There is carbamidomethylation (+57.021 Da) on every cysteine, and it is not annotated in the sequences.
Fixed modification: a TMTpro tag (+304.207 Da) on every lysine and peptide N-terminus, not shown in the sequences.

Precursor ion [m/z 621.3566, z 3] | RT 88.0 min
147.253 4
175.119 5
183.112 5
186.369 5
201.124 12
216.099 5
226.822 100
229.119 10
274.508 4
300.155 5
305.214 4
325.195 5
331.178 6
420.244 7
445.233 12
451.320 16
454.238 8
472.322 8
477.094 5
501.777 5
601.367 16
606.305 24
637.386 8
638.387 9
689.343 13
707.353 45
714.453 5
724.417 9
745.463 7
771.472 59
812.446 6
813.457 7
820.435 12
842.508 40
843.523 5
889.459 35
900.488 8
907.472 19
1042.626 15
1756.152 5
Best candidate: DADTLSLAGIELAIR (0.99)
PTMs: only the fixed ones
Monoisotopic mass: 1861.0481 Da
Error: -0.1 ppm
Matched intensity: 57%
Protein match: Dihydrolipoyllysine-residue succinyltransferase component of 2-oxoglutarate dehydrogenase complex (sucB, Q6MJP1)
Taxon: Bdellovibrio bacteriovorus
Precursor neutral mass: 1861.048 Da
Stretches of unproven order: A2-D3, L12-I14
Assignments: y1 = 175.119 | internal LS-H2O = 183.112 | internal LS = 201.124 | internal GIE = 300.155 | intact tag = 305.214 | b1 = 420.244 | y4 = 472.322 | y5 = 601.367 | b3 = 606.305 | b4-H2O = 689.343 | b4 = 707.353 | y6 = 714.453 | y7 = 771.472 | b5 = 820.435 | y8 = 842.508 | b6-H2O = 889.459 | b6 = 907.472 | y10 = 1042.626

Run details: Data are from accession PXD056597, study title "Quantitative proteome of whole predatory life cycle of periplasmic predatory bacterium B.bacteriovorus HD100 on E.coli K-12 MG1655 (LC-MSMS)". Sample species: Bdellovibrio bacteriovorus HD100. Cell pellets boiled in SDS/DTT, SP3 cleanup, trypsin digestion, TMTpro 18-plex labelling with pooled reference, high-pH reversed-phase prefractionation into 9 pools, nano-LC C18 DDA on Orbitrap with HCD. Sample details: strain: HD100 and K-12 MG1655; material: cell pellet; genotype: wild type; medium: Ca/HEPES buffer. enzyme=trypsin. MS instrument: Orbitrap Fusion Lumos.